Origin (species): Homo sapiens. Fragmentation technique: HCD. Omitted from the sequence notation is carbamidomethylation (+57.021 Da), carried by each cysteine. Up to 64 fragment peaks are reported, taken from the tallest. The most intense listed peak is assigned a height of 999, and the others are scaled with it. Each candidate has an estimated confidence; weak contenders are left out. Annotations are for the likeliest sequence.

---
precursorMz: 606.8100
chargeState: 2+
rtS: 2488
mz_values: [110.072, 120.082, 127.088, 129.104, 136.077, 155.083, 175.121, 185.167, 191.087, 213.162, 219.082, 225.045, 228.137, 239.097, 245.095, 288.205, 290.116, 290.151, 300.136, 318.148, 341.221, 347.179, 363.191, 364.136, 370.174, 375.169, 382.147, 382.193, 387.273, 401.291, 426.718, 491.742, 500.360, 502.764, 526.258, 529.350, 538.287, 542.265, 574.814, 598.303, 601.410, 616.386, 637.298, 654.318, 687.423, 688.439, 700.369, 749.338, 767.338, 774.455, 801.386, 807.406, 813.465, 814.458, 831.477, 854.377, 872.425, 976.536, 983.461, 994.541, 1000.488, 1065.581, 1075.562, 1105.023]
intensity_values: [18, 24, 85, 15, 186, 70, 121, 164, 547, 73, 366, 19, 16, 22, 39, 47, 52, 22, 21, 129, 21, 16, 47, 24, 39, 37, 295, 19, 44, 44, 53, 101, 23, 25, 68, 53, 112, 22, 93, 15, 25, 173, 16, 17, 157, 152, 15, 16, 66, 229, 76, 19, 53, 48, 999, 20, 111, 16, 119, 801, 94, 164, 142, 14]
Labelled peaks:
m/z 136.077: Imm-Y
m/z 155.083: b2-64
m/z 175.121: y1
m/z 191.087: a2
m/z 219.082: b2
m/z 288.205: y2
m/z 318.148: b3-64
m/z 364.136: b3-18
m/z 375.169: b4-64
m/z 382.147: b3
m/z 401.291: y3
m/z 529.350: y4
m/z 574.814: parent-64^2+
m/z 598.303: parent-17^2+
m/z 616.386: y5
m/z 687.423: y6
m/z 774.455: y7
m/z 813.465: y8-18
m/z 831.477: y8
m/z 976.536: y9-18
m/z 994.541: y9
m/z 1065.581: y10
Possible peptides:
- M(ox)AYGSASQLLR - high, 99%
PTMs: oxidation on M1
Chemical formula: C51H85N15O17S
Mass error: +7.1 ppm
Share of listed intensity explained: 69%
Backbone bonds with an ion: 10 of 10
Precursor neutral mass: 1211.605 Da
Residues the ladder does not order: none